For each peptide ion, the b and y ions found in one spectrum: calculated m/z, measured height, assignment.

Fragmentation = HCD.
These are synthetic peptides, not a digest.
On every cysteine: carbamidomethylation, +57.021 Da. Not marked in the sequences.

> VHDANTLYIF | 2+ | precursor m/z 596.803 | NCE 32
166.086 (39%) y1+; 237.135 (8%) b2+; 279.170 (38%) y2+; 319.648 (7%) b6++;
352.162 (8%) b3+; 376.190 (6%) b7++; 423.199 (7%) b4+; 442.234 (1%) y3+;
457.722 (1%) b8++; 537.242 (11%) b5+; 638.289 (60%) b6+; 751.373 (100%) b7+;
914.437 (85%) b8+; 1027.521 (6%) b9+

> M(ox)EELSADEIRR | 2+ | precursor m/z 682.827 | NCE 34
175.119 (95%) y1+; 277.085 (47%) b2+; 331.220 (3%) y2+; 380.209 (10%) y6++;
406.128 (66%) b3+; 423.725 (16%) y7++; 444.304 (24%) y3+; 480.267 (86%) y8++;
519.212 (11%) b4+; 544.788 (100%) y9++; 573.347 (78%) y4+; 606.244 (2%) b5+;
609.310 (36%) y10++; 688.374 (10%) y5+; 759.411 (20%) y6+; 792.308 (7%) b7+;
846.443 (35%) y7+; 959.527 (17%) y8+; 1088.569 (12%) y9+; 1190.536 (7%) b10+

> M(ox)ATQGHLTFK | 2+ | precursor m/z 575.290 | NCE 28
147.113 (31%) y1+; 219.080 (100%) b2+; 294.181 (37%) y2+; 320.127 (20%) b3+;
395.229 (44%) y3+; 415.730 (5%) y7++; 428.703 (3%) b8++; 448.186 (5%) b4+;
466.253 (44%) y8++; 501.772 (9%) y9++; 505.208 (5%) b5+; 508.313 (22%) y4+;
642.266 (14%) b6+; 645.372 (16%) y5+; 702.393 (66%) y6+; 755.350 (19%) b7+;
830.452 (48%) y7+; 856.398 (17%) b8+; 931.500 (90%) y8+; 1002.537 (21%) y9+;
1003.467 (16%) b9+

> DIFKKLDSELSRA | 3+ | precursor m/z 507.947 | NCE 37
223.640 (3%) y4++; 229.118 (35%) b2+; 246.156 (6%) y2+; 316.692 (3%) b5++;
333.188 (60%) y3+; 373.234 (4%) b6++; 376.187 (3%) b3+; 430.747 (4%) b7++;
446.272 (98%) y4+; 474.263 (8%) b8++; 504.282 (7%) b4+; 509.780 (57%) y9++;
573.828 (51%) y10++; 575.315 (38%) y5+; 632.377 (23%) b5+; 647.362 (47%) y11++;
662.347 (100%) y6+; 745.461 (4%) b6+; 777.374 (74%) y7+; 860.488 (2%) b7+;
890.458 (85%) y8+; 947.520 (7%) b8+; 1018.553 (58%) y9+; 1146.648 (2%) y10+

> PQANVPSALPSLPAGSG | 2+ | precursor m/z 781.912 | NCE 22
163.071 (1%) y2+; 220.093 (2%) y3+; 226.119 (6%) b2+; 297.156 (3%) b3+;
388.183 (89%) y5+; 411.199 (4%) b4+; 501.267 (5%) y6+; 510.267 (39%) b5+;
607.320 (1%) b6+; 685.352 (100%) y8+; 765.389 (11%) b8+; 798.436 (14%) y9+;
869.473 (1%) y10+; 878.473 (78%) b9+; 956.505 (1%) y11+; 975.526 (1%) b10+;
1053.557 (29%) y12+; 1062.558 (4%) b11+; 1152.626 (1%) y13+; 1175.642 (48%) b12+;
1343.732 (2%) b14+

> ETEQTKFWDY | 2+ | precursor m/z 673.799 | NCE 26
182.081 (82%) y1+; 231.098 (19%) b2+; 297.108 (100%) y2+; 360.140 (5%) b3+;
483.187 (15%) y3+; 488.199 (5%) b4+; 494.232 (5%) y7++; 525.748 (2%) b8++;
558.753 (5%) y8++; 583.262 (14%) b9++; 589.246 (8%) b5+; 609.277 (4%) y9++;
630.256 (9%) y4+; 717.341 (5%) b6+; 758.351 (35%) y5+; 859.398 (53%) y6+;
864.410 (21%) b7+; 987.457 (27%) y7+; 1050.489 (28%) b8+; 1116.500 (26%) y8+;
1165.516 (29%) b9+; 1217.547 (2%) y9+

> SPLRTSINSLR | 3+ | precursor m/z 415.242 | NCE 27
175.119 (9%) y1+; 185.092 (7%) b2+; 188.121 (1%) y3++; 227.642 (2%) b4++;
245.143 (2%) y4++; 278.166 (7%) b5++; 288.203 (5%) y2+; 301.685 (1%) y5++;
321.682 (10%) b6++; 375.235 (25%) y3+; 378.224 (1%) b7++; 435.246 (2%) b8++;
454.277 (2%) b4+; 473.775 (16%) y8++; 489.278 (73%) y4+; 530.317 (100%) y9++;
535.304 (2%) b10++; 555.325 (11%) b5+; 578.844 (55%) y10++; 602.362 (8%) y5+;
642.357 (31%) b6+; 689.394 (3%) y6+; 755.441 (7%) b7+; 790.442 (3%) y7+;
869.484 (1%) b8+

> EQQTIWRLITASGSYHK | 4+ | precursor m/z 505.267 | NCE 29
147.113 (47%) y1+; 258.108 (11%) b2+; 267.637 (5%) y4++; 284.172 (11%) y2+;
296.148 (13%) y5++; 339.664 (52%) y6++; 375.182 (27%) y7++; 386.167 (4%) b3+;
411.563 (26%) y11+++; 425.706 (29%) y8++; 447.235 (7%) y3+; 473.589 (100%) y12+++;
482.248 (7%) y9++; 511.284 (70%) y13+++; 534.267 (15%) y4+; 544.967 (65%) y14+++;
587.653 (28%) y15+++; 591.289 (51%) y5+; 616.841 (12%) y11++; 635.351 (30%) b10++;
678.321 (67%) y6+; 709.881 (64%) y12++; 749.358 (32%) y7+; 766.423 (16%) y13++;
816.946 (8%) y14++; 850.405 (32%) y8+

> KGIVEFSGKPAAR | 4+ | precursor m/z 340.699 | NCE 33
175.119 (47%) y1+; 186.124 (24%) b2+; 207.627 (5%) y4++; 246.156 (5%) y2+;
271.674 (4%) y5++; 299.208 (19%) b3+; 317.193 (5%) y3+; 343.701 (18%) y7++;
398.276 (22%) b4+; 414.246 (100%) y4+; 417.235 (5%) y8++; 527.319 (7%) b5+;
542.341 (3%) y5+; 599.362 (10%) y6+; 686.394 (10%) y7+

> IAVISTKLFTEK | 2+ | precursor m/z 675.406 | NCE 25
147.113 (12%) y1+; 185.128 (46%) b2+; 276.155 (6%) y2+; 284.197 (68%) b3+;
377.203 (10%) y3+; 397.281 (11%) b4+; 477.269 (7%) y8++; 484.313 (4%) b5+;
524.271 (12%) y4+; 533.811 (39%) y9++; 583.345 (100%) y10++; 585.361 (2%) b6+;
618.864 (54%) y11++; 637.356 (13%) y5+; 713.456 (3%) b7+; 765.451 (10%) y6+;
826.540 (7%) b8+; 866.498 (20%) y7+; 953.530 (86%) y8+; 973.608 (7%) b9+;
1066.614 (52%) y9+; 1074.656 (4%) b10+; 1165.683 (21%) y10+; 1203.698 (5%) b11+;
1236.720 (4%) y11+

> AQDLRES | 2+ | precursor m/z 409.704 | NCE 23
106.050 (1%) y1+; 200.103 (23%) b2+; 315.130 (4%) b3+; 374.185 (5%) y6++;
391.194 (8%) y3+; 504.278 (28%) y4+; 584.315 (1%) b5+; 619.305 (100%) y5+;
713.358 (1%) b6+; 747.363 (4%) y6+

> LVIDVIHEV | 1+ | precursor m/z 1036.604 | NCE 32
213.160 (26%) b2+; 326.244 (10%) b3+; 384.188 (100%) y3+; 441.271 (73%) b4+;
497.272 (18%) y4+; 540.339 (58%) b5+; 596.340 (7%) y5+; 653.423 (13%) b6+;
711.367 (7%) y6+; 790.482 (31%) b7+; 824.451 (4%) y7+; 919.525 (26%) b8+

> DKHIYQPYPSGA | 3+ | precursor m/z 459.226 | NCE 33
147.076 (100%) y2+; 191.098 (1%) b3++; 234.108 (8%) y3+; 244.129 (8%) b2+;
331.161 (15%) y4+; 381.188 (6%) b3+; 393.201 (14%) b6++; 441.727 (50%) b7++;
494.272 (9%) b4+; 523.259 (23%) b8++; 571.785 (3%) b9++; 657.336 (5%) b5+;
785.394 (15%) b6+; 882.447 (3%) b7+; 1045.510 (6%) b8+

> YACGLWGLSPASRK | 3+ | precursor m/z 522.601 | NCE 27
147.113 (1%) y1+; 235.108 (22%) b2+; 279.672 (26%) y5++; 303.214 (1%) y2+;
323.188 (18%) y6++; 379.730 (2%) y7++; 390.246 (2%) y3+; 395.138 (7%) b3+;
408.240 (5%) y8++; 452.160 (1%) b4+; 461.283 (5%) y4+; 501.280 (14%) y9++;
557.822 (4%) y10++; 558.336 (54%) y5+; 565.244 (4%) b5+; 586.333 (30%) y11++;
645.368 (29%) y6+; 666.348 (100%) y12++; 701.867 (44%) y13++; 751.323 (2%) b6+;
758.452 (4%) y7+; 808.345 (18%) b7+; 815.473 (15%) y8+; 921.429 (4%) b8+;
1001.553 (6%) y9+; 1008.461 (1%) b9+; 1171.658 (1%) y11+